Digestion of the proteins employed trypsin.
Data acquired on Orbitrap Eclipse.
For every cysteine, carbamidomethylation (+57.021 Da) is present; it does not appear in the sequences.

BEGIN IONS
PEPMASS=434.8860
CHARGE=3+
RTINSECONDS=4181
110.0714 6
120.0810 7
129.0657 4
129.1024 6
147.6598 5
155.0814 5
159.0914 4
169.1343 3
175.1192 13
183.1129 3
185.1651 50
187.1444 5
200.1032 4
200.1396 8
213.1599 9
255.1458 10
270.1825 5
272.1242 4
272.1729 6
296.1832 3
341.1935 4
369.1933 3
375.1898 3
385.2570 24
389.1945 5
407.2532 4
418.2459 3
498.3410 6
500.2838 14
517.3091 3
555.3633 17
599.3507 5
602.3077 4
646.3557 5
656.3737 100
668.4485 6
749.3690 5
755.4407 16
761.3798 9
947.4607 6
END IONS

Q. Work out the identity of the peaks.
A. 129.0657 is b2 | 159.0914 is imm(W) | 175.1192 is y1 | 418.2459 is y3 | 500.2838 is y4-NH3 | 517.3091 is y4 | 646.3557 is y5 | 761.3798 is y6 | 947.4607 is y7

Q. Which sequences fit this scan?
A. GANLWDEVKDR
Confidence in the match: confident
Other contenders: none
Probable co-eluting peptide: LVGVDLPR/2 at m/z 434.77, with 213.1599 is b2 | 270.1825 is b3 | 272.1729 is y2 | 385.2570 is y3 | 599.3507 is y5 | 656.3737 is y6 | 755.4407 is y7